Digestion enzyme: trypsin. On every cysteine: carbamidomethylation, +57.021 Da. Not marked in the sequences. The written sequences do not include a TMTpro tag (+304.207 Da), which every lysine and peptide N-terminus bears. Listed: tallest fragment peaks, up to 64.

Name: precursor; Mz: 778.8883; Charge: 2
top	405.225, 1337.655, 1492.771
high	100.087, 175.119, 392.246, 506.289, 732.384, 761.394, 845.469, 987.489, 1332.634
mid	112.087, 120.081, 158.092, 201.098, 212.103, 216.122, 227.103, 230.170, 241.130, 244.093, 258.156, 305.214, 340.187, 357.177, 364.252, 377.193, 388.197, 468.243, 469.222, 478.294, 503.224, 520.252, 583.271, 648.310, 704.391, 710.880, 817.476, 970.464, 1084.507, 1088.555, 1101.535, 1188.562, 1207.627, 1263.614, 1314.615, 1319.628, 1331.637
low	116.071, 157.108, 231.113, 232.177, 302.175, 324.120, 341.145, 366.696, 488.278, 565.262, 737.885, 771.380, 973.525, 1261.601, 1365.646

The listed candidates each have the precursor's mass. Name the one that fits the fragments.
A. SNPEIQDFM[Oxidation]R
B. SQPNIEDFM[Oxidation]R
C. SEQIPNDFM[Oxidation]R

Candidate A. Matching b and y ions: 9 for A, 6 for B and 6 for C.

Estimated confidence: very high
Interpreted peaks: 112.087 Imm-R-NH3 | 120.081 Imm-F | 157.108 y1-H2O | 158.092 y1-NH3 | 175.119 y1 | 258.156 y2-CH4SO | 305.214 tag ion | 340.187 internal PEI | 341.145 internal NPE | 357.177 internal IQD | 364.252 a1 | 392.246 b1 | 405.225 y3-CH4SO | 468.243 internal PEIQ | 469.222 y3 | 478.294 a2 | 488.278 b2-H2O | 506.289 b2 | 520.252 y4-CH4SO | 583.271 y9^2 | 648.310 y5-CH4SO | 704.391 a4 | 732.384 b4 | 761.394 y6-CH4SO | 817.476 a5 | 845.469 b5 | 973.525 b6 | 987.489 y8-CH4SO | 1088.555 b7 | 1101.535 y9-CH4SO